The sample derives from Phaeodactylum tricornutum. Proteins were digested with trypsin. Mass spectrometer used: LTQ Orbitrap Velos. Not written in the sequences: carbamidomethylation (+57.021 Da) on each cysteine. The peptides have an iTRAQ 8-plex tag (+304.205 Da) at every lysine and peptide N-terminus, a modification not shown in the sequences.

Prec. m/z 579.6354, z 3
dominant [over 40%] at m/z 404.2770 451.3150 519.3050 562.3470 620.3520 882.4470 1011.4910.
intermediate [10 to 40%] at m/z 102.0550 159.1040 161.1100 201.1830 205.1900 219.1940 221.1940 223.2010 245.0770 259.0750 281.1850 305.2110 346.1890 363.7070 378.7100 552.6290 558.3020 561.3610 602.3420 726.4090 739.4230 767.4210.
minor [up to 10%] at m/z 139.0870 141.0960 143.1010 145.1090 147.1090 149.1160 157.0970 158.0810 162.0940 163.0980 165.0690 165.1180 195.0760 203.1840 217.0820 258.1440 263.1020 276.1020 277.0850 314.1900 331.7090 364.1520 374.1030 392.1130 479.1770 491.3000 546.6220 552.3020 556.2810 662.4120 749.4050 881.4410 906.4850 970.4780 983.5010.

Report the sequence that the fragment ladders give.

Charge 3+ and m/z 579.6354 put the neutral mass of the precursor at 1735.884 Da.

y ladder, read from the C-terminal end, beginning with water plus a proton (19.018):
y1 451.3150: +432.2972 = K(+304.21)
y3 726.4090: +275.0940 = a gap, perhaps M(+15.99) + Q
y5 970.4780: +244.0690 = a gap, perhaps D + E, or M(+15.99) + P
Gap from the last y ion to MH+: 766.41 = an open gap

We read the b series from the N-terminus, starting from a proton (1.007):
b1 404.2770: +403.2697 = V with the terminal +304.21
b2 519.3050: +115.0280 = D
b3 620.3520: +101.0470 = T
b4 767.4210: +147.0690 = F
b5 882.4470: +115.0260 = D
b6 1011.4910: +129.0440 = E
From the last b ion up to MH+ less water: 707.39 = an open gap

Combined: VDTFDE<gap 275.0940>K. These steps give only the mass of each gap.

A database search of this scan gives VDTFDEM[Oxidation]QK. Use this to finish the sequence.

275.0940 = M[Oxidation]Q (calculated 275.094)
The whole peptide comes to 1735.891 Da, against 1735.884 measured.

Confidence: 99%
Fragment ions:
- 102.0550: imm. E
- 217.0820: internal DT
- 245.0770: internal DE
- 259.0750: internal EM[Oxidation]-H2O
- 263.1020: internal FD
- 276.1020: internal M[Oxidation]Q
- 277.0850: internal EM[Oxidation]
- 305.2110: cleaved tag
- 331.7090: y3-CH4SO++
- 363.7070: y3++
- 392.1130: internal DEM[Oxidation]
- 404.2770: b1
- 451.3150: y1
- 479.1770: internal DTFD
- 519.3050: b2
- 558.3020: parent-CH4SO+++
- 561.3610: y2-H2O
- 562.3470: y2-NH3
- 602.3420: b3-H2O
- 620.3520: b3
- 662.4120: y3-CH4SO
- 726.4090: y3
- 739.4230: a4
- 749.4050: b4-H2O
- 767.4210: b4
- 882.4470: b5
- 906.4850: y5-CH4SO
- 970.4780: y5
- 1011.4910: b6